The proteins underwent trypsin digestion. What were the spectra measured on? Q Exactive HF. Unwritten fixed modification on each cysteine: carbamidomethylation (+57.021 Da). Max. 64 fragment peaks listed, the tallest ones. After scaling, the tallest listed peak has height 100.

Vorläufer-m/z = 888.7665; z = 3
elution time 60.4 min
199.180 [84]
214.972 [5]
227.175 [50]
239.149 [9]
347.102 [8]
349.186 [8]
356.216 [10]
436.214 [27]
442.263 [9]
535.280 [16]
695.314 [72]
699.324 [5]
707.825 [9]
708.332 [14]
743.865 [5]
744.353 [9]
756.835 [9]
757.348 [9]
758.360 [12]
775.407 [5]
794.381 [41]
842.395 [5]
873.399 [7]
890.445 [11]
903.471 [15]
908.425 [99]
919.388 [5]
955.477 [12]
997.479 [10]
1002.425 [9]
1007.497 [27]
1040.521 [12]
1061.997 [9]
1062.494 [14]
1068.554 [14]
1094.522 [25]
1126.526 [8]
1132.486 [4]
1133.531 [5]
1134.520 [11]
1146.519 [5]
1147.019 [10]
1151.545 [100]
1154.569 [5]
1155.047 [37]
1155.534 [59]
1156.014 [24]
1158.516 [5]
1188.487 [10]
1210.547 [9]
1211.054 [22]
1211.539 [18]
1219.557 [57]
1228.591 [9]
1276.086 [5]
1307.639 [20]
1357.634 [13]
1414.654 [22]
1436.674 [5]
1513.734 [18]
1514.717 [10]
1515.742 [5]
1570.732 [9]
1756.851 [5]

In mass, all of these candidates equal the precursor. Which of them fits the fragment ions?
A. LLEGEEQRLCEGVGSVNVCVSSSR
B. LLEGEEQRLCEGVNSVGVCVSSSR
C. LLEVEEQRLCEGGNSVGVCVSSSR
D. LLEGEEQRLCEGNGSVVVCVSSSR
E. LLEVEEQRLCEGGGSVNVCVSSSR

Candidate A. Matches among the b and y ions: 28 for A, 23 for B, 12 for C, 21 for D and 17 for E.

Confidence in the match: almost certain
Identified fragments:
* 349.19 = y3 +SSR
* 436.21 = y4 +S
* 535.28 = y5 +V
* 695.31 = y6 +C
* 794.38 = y7 +V
* 908.43 = y8 +N
* 1007.50 = y9 +V
* 1094.52 = y10 +S
* 1151.55 = y11 +G
* 1307.64 = y13 +GV
* 1436.67 = y14 +E
* 997.48 = y18²⁺
* 1062.00 = y19²⁺ +E
* 1126.53 = y20²⁺ +E
* 1155.05 = y21²⁺ +G
* 1219.56 = y22²⁺ +E
* 1276.09 = y23²⁺ +L
* 227.18 = b2 +LL
* 356.22 = b3 +E
* 955.48 = b8
* 1068.55 = b9 +L
* 1228.59 = b10 +C
* 1357.63 = b11 +E
* 1414.65 = b12 +G
* 707.83 = b12²⁺
* 1513.73 = b13 +V
* 1570.73 = b14 +G
* 1756.85 = b16 +SV
* 1133.53 = y11-H2O
* 1134.52 = y11-NH3
* 1146.52 = y21-NH3²⁺
* 1210.55 = y22-H2O²⁺
* 1211.05 = y22-NH3²⁺
* 699.32 = b12-NH3²⁺
* 199.18 = a2
* 347.10 = int. CEG
* 708.33 = b12²⁺ iso1
* 1062.49 = y19²⁺ iso1
* 1147.02 = y21-NH3²⁺ iso1